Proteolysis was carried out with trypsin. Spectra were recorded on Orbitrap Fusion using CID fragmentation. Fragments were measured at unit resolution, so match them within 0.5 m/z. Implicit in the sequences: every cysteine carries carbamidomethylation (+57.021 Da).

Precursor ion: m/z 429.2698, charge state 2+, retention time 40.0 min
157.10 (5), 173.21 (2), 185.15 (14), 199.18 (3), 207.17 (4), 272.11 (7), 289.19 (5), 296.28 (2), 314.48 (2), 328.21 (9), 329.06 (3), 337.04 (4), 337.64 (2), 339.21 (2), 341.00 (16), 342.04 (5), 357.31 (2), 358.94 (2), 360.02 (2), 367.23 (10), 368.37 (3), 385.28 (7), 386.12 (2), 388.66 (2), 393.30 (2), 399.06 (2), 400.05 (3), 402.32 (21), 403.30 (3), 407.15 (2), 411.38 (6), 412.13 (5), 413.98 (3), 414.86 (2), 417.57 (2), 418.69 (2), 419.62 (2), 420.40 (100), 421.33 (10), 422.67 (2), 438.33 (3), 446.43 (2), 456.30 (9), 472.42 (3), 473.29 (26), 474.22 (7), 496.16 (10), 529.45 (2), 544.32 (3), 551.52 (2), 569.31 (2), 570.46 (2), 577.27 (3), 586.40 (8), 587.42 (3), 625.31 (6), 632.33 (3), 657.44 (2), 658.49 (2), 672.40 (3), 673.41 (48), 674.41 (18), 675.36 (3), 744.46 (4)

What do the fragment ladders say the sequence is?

With m/z 429.2698 and charge 2+, the precursor has a neutral mass of 856.525 Da.

Series: y; read from: C-terminus; start: water plus a proton (19.018):
y2 289.19: +270.17 = possibly N + R (order not shown)
y3 402.32: +113.13 = L/I
y4 473.29: +70.97 = A
y5 586.40: +113.11 = L/I
y6 673.41: +87.01 = S
y7 744.46: +71.05 = A
Mass difference, last y ion to MH+: 113.07 = L/I

b ladder, read from the N-terminal end, beginning with a proton (1.007):
b2 185.15: +184.14 = possibly A + L/I, or P + S (order not shown)
b(n) 456.30: +271.15 = possibly D + R (order not shown)
Gap from the last b ion to MH+ - H2O: 383.22 = an open gap

Combined: LASLAL<gap 270.17>. These steps give only the mass of each gap. L = Leu or Ile.

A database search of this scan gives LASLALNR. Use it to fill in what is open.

270.17 = NR (calculated 270.144)
Peptide mass: 856.513 Da (calculated).

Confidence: almost certain
Peak annotations:
precursor-18^2: 420.40
y6: 673.41
y4: 473.29
y3: 402.32
y6+i: 674.41
b2: 185.15
b4-18: 367.23
b5: 456.30
y6-18^2: 328.21
y5: 586.40
y4+i: 474.22
y2: 289.19
y7: 744.46
y3+i: 403.30
y5+i: 587.42
b5-18: 438.33
b4-18+i: 368.37
a4: 357.31